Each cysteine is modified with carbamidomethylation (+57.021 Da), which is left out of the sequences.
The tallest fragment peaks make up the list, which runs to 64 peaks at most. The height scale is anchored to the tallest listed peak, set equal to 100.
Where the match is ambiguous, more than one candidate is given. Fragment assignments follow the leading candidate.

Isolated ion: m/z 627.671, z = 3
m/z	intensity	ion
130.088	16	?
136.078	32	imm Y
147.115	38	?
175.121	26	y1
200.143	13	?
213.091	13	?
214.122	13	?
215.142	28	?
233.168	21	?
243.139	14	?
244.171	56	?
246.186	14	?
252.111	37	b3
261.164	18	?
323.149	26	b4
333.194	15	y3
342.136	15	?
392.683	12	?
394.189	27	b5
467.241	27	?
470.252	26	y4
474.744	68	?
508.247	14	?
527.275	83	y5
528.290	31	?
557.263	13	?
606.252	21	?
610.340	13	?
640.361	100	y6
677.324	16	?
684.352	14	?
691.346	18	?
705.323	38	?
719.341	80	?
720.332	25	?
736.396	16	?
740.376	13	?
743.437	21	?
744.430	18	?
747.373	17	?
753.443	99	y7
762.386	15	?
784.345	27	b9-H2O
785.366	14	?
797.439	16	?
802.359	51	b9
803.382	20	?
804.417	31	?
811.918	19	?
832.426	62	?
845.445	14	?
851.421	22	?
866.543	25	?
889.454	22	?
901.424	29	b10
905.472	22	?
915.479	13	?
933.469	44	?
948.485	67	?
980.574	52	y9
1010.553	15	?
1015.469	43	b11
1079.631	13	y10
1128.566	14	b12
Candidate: GGHAAYSSAVNILLGHGTR - 99%
Mods: none; Theoretical neutral mass: 1879.9653 Da; Share of listed intensity explained: 38%; Stretches of unproven order: G1-H3, Y6-A9, G17-T18

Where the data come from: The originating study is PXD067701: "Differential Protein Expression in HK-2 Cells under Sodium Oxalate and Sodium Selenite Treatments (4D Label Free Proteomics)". The sample derives from Homo sapiens. Conditions of this sample: strain: HK-2; material: cells; treatment: sodium oxalate. The digest was prepared with trypsin. Spectra from Q Exactive, fragmentation method HCD.